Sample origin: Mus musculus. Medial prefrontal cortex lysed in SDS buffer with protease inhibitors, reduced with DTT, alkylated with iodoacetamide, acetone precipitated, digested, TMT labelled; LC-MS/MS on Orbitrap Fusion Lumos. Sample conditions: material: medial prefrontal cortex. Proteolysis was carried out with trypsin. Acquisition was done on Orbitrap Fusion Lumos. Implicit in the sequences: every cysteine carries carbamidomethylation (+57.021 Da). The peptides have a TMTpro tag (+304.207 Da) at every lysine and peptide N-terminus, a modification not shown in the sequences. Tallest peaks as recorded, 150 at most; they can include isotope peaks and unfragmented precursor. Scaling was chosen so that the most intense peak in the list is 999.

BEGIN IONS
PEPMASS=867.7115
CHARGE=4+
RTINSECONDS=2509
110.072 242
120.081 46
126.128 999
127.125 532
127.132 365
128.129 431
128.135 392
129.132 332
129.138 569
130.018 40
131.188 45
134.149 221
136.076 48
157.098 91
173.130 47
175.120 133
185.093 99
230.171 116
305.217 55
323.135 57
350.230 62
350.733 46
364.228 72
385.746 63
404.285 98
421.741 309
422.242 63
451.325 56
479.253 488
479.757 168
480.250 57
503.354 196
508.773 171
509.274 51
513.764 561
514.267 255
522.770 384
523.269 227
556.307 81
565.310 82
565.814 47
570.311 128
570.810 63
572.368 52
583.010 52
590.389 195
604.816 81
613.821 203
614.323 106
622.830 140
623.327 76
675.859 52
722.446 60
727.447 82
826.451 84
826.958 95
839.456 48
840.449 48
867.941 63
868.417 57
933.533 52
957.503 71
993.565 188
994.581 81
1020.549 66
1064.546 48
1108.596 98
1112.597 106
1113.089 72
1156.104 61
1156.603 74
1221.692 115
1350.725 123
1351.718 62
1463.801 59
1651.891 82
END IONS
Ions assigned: 175.120 (y1); 722.446 (y3); 993.565 (y6); 1108.596 (y7); 1221.692 (y8); 1350.725 (y9); 675.859 (y9++); 1463.801 (y10); 1651.891 (y12); 826.451 (y12++); 1020.549 (y16++); 1112.597 (y18++); 1156.104 (y19++); 404.285 (b1); 503.354 (b2); 590.389 (b3); 727.447 (b4); 364.228 (b4++); 421.741 (b5++); 957.503 (b6); 479.253 (b6++); 522.770 (b7++); 622.830 (b9++); 572.368 (b3-H2O); 513.764 (b7-H2O++); 570.311 (b8-H2O++); 613.821 (b9-H2O++); 157.098 (internal SP-CO); 185.093 (internal SP); 110.072 (imm. H); 305.217 (cleaved tag); 126.128 (reporter); 127.125 (reporter); 127.132 (reporter); 128.129 (reporter); 128.135 (reporter); 129.132 (reporter); 129.138 (reporter); 134.149 (reporter); 422.242 (b5++ 13C); 479.757 (b6++ 13C); 514.267 (b7-H2O++ 13C); 523.269 (b7++ 13C); 570.810 (b8-H2O++ 13C); 614.323 (b9-H2O++ 13C); 623.327 (b9++ 13C); 826.958 (y12++ 13C); 1113.089 (y18++ 13C); 1156.603 (y19++ 13C); 1351.718 (y9 13C)
Candidate sequences:
1. VVSHDDSLSPSSSTLSTLELDAAEKDR [0.99]
Modifications: only the fixed ones; Precursor error: +7.0 ppm; Measured neutral mass: 3466.817 Da; Order taken from the database: P10-S11, S12-L15, S16-T17, A22-E24, K25-D26